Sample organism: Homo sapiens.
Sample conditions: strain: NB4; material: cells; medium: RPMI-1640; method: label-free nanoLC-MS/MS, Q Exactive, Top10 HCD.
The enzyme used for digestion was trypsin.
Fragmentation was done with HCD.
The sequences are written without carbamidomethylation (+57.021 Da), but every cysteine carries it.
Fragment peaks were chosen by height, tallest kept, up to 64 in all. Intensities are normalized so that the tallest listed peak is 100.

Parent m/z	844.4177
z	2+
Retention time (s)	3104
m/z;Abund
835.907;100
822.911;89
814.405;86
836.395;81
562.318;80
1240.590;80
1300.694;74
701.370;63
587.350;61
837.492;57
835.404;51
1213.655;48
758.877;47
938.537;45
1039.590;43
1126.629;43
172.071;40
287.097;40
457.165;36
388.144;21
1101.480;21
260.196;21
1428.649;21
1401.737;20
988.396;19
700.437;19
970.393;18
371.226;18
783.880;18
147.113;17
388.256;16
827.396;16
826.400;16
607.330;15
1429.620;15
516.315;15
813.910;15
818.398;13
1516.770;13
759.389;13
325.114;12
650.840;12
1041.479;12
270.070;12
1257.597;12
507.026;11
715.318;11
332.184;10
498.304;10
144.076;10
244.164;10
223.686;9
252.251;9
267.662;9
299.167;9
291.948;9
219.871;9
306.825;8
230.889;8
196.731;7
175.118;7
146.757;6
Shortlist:
1) [Carbamyl]-QDTSSSTTHLAQQLK | 99%
Modifications: carbamylation on the N-terminus
Share of listed intensity explained: 60%
Cleavages seen: 14 of 14
Source protein: Anillin (ANLN, Q9NQW6)
Protein's organism: Homo sapiens
Residues whose order the peaks leave open: none
Matched peaks:
* 147.113 = y1 +K
* 260.196 = y2 +L
* 388.256 = y3 +Q
* 516.315 = y4 +Q
* 587.350 = y5 +A
* 700.437 = y6 +L
* 837.492 = y7 +H
* 938.537 = y8 +T
* 1039.590 = y9 +T
* 1126.629 = y10 +S
* 1213.655 = y11 +S
* 607.330 = y11^2
* 1300.694 = y12 +S
* 650.840 = y12^2
* 1401.737 = y13 +T
* 701.370 = y13^2
* 1516.770 = y14 +D
* 758.877 = y14^2
* 172.071 = b1 +[Carbamyl]-Q
* 287.097 = b2 +D
* 388.144 = b3 +T
* 988.396 = b9
* 1101.480 = b10 +L
* 1428.649 = b13 +AQQ
* 371.226 = y3-NH3
* 498.304 = y4-H2O
* 270.070 = b2-NH3
* 457.165 = b4-H2O
* 970.393 = b9-H2O
* 144.076 = a1
* 835.404 = parent-H2O^2
* 835.907 = parent-NH3^2